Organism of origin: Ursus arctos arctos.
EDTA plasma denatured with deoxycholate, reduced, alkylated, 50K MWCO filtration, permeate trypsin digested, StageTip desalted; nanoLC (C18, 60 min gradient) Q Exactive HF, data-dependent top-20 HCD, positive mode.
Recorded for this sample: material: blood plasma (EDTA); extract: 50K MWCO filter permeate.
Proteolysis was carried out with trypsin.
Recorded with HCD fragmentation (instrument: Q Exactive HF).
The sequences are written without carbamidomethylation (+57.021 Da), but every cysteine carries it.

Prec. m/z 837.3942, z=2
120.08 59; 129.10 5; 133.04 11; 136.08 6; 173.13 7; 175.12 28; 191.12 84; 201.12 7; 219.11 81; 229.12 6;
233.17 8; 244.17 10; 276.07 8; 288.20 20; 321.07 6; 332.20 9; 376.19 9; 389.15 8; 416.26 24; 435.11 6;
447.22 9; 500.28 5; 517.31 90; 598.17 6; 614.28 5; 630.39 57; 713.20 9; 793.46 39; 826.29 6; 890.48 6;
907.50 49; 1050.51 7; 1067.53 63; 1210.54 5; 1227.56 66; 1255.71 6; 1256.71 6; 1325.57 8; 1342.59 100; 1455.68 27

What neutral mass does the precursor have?
It comes to 1672.774 Da, via (m/z − 1.00728) × 2.

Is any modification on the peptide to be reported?
No, none to report.

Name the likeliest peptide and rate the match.
1) AFLDCCNYITQLR | 99%

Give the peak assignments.
120.08: imm F | 133.04: imm C(cam) | 136.08: imm Y | 175.12: y_1 | 191.12: a_2 | 201.12: int. LD-CO | 219.11: b_2 | 229.12: int. LD | 276.07: int. DC | 288.20: y_2 | 321.07: int. CC | 332.20: b_3 | 376.19: int. FLD | 389.15: int. LDC | 416.26: y_3 | 435.11: int. CCN | 447.22: b_4 | 500.28: y_4-NH3 | 517.31: y_4 | 598.17: int. CCNY | 614.28: y_9(2+) | 630.39: y_5 | 793.46: y_6 | 890.48: y_7-NH3 | 907.50: y_7 | 1050.51: y_8-NH3 | 1067.53: y_8 | 1210.54: y_9-NH3 | 1227.56: y_9 | 1325.57: y_10-NH3 | 1342.59: y_10 | 1455.68: y_11

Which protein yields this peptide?
Complement C3 (C3, A0A452SFT3, Ursus americanus), residues 749 to 761; number of other genes with the same peptide: 1.